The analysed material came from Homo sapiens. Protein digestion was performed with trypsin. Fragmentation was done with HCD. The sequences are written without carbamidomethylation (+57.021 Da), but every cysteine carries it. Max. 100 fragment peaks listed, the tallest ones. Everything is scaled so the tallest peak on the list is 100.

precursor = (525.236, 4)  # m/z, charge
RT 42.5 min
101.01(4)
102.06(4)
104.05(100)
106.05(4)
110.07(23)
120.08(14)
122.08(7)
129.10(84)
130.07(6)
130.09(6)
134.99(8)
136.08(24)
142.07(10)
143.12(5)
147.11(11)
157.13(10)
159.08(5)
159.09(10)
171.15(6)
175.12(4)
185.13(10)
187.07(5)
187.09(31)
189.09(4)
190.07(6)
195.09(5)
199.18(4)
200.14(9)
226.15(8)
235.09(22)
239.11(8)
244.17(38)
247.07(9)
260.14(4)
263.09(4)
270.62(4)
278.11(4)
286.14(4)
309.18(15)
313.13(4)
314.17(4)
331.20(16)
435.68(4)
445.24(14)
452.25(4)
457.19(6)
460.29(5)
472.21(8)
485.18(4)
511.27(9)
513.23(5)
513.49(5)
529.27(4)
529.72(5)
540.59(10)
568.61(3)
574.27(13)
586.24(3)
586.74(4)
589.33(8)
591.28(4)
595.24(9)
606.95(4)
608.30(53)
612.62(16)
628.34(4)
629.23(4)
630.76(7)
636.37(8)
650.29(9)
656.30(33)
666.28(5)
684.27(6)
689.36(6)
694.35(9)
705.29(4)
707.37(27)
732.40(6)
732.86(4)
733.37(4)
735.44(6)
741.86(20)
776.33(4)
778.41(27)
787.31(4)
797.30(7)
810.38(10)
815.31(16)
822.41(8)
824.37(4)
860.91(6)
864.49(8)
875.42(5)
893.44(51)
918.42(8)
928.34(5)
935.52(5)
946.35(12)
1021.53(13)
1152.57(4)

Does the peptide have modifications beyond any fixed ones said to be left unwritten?
No reportable modification.

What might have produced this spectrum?
MMDTHGSWMKDAVYNSPK (secure)

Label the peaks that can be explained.
104.05 Imm-M, 110.07 Imm-H, 129.10 y(1)-H2O, 130.09 y(1)-NH3, 136.08 Imm-Y, 147.11 y(1), 159.08 int DA-CO, 159.09 Imm-W, 187.07 int DA, 195.09 int HG, 226.15 y(2)-H2O, 235.09 a(2), 239.11 int TH, 244.17 y(2), 247.07 int MD, 260.14 int MK, 263.09 b(2), 278.11 int YN, 286.14 int DAV, 314.17 y(3)-NH3, 331.20 y(3), 445.24 y(4), 485.18 int MDTH, 511.27 y(9) 2+, 540.59 y(14) 3+, 574.27 y(15) 3+, 591.28 y(5)-NH3, 608.30 y(5), 612.62 y(16) 3+, 656.30 y(17) 3+, 689.36 y(6)-H2O, 707.37 y(6), 732.86 y(13)-H2O 2+, 741.86 y(13) 2+, 778.41 y(7), 810.38 y(14) 2+, 860.91 y(15) 2+, 875.42 y(8)-H2O, 893.44 y(8), 918.42 y(16) 2+, 928.34 b(8)-H2O, 946.35 b(8), 1021.53 y(9), 1152.57 y(10)

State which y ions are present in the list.
y1, y2, y3, y4, y5, y6, y7, y8, y9, y10, y13, y14, y15, y16 and y17.